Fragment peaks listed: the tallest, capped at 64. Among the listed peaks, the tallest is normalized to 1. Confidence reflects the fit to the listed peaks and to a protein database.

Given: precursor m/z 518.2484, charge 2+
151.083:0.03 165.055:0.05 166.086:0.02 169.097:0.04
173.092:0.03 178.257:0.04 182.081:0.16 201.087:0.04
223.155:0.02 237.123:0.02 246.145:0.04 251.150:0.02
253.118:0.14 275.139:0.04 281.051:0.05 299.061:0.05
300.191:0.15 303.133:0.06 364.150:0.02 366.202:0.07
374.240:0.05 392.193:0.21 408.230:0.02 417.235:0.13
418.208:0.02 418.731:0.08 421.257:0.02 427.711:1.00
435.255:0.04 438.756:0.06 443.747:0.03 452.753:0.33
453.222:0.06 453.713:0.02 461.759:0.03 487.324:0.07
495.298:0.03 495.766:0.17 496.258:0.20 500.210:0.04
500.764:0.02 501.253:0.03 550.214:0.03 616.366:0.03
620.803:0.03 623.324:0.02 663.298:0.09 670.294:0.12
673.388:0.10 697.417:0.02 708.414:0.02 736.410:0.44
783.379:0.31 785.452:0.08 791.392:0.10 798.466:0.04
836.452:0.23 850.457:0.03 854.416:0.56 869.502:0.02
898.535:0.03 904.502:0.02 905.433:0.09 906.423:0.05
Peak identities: 169.097 (int PA), 182.081 (y1), 253.118 (y2), 366.202 (y3), 392.193 (b7++), 427.711 (b8++), 670.294 (b6), 783.379 (b7), 854.416 (b8)
First choice: HNSPAYLAY
Certainty: 85%
Modified residues: none
Bonds covered: 3 of 8
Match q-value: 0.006
Organism: Homo sapiens
Measured neutral mass: 1034.482 Da
Residues whose order the peaks leave open: H1-Y6
Apparently also in the isolation window: AEYGEIKNI [z=2] - 201.087 (b2), 246.145 (y2), 364.150 (b3), 374.240 (y3), 487.324 (y4), 550.214 (b5), 616.366 (y5), 663.298 (b6), 673.388 (y6), 791.392 (b7), 836.452 (y7), 905.433 (b8)

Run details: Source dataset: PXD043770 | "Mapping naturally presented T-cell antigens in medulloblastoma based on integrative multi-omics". Biological source: Homo sapiens. Sample details: material: brain tumor tissue; clinical group: medulloblastoma; extract: HLA class I immunoprecipitation (W6/32). Prep note: protease digestion skipped. Precursors were fragmented using CID; instrument: Orbitrap Fusion Lumos.